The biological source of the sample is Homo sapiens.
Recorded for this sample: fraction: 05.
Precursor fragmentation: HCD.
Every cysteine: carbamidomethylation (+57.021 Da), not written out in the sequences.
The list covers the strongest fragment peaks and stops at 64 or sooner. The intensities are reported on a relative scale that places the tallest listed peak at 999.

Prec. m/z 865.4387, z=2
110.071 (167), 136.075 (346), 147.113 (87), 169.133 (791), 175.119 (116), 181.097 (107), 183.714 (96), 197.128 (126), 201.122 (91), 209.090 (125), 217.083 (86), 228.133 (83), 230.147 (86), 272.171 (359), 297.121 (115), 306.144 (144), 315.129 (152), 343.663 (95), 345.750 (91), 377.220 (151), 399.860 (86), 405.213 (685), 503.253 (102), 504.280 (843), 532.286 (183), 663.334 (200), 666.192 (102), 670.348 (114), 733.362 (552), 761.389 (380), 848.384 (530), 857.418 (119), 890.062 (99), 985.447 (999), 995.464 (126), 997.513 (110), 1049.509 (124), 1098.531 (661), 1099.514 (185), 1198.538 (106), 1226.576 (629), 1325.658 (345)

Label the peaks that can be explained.
175.119 (y1), 272.171 (y2), 532.286 (y4), 733.362 (y6), 848.384 (y7), 985.447 (y8), 1098.531 (y9), 1226.576 (y10), 1325.658 (y11), 663.334 (y11++), 761.389 (y13++), 209.090 (b2), 306.144 (b3), 405.213 (b4), 504.280 (b5), 997.513 (b9), 181.097 (a2), 377.220 (a4), 169.133 (internal-PV-CO), 197.128 (internal-PV), 228.133 (internal-VQ), 110.071 (H immonium), 136.075 (Y immonium)

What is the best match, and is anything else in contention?
[Gln->pyro-Glu]-QPPVVQLHDSNPYPR (very strong)

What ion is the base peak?
The ion observed at m/z 985.447 is y8. It represents the last 8 residues (HDSNPYPR), charge 1+.

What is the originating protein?
Collagen alpha-1(XVIII) chain (COL18A1, P39060), residues 1506 to 1520.

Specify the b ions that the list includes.
b2, b3, b4, b5 and b9.